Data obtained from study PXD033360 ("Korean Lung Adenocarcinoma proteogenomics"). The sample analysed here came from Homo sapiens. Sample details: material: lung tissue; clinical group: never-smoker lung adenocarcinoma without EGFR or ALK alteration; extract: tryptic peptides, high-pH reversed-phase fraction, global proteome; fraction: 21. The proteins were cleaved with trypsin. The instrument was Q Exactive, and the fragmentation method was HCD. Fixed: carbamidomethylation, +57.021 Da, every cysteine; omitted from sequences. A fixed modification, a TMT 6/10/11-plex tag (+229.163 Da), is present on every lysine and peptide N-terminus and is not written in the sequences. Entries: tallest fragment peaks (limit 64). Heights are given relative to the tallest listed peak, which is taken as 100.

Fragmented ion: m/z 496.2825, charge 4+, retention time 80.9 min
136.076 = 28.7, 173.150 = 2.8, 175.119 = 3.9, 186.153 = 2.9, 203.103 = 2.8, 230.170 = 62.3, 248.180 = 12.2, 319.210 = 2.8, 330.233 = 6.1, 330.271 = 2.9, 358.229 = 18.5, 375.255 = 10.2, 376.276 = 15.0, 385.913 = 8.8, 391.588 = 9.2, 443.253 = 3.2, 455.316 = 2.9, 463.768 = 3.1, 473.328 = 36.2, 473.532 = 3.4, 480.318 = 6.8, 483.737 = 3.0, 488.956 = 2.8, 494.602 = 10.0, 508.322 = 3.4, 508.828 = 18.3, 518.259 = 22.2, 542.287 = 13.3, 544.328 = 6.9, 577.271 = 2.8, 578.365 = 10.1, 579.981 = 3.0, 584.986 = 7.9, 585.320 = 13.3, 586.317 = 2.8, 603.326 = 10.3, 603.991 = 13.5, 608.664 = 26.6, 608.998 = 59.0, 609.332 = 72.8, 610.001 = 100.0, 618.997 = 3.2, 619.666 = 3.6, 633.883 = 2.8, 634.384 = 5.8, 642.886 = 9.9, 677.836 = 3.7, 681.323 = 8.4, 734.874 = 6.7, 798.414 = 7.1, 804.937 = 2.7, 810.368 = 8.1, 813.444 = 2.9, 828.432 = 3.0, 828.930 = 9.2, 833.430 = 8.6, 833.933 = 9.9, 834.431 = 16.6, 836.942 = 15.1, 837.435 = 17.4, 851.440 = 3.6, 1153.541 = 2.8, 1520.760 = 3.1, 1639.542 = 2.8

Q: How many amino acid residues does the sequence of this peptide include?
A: 10 residues long.

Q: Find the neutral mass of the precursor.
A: A neutral mass of 1981.101 Da follows from (m/z − 1.00728) × 4.

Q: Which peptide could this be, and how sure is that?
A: {"QCYERGEKPK": "confident"}

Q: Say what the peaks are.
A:
136.076  Imm-Y
230.170  whole tag
330.233  a1
358.229  b1
376.276  y1
391.588  y6+++
455.316  y2-H2O
473.328  y2
480.318  y4++
483.737  b5++
488.956  y8+++
508.828  y5++
518.259  b2
544.328  int. GEK
578.365  y6-NH3++
642.886  y7-NH3++
681.323  b3
810.368  b4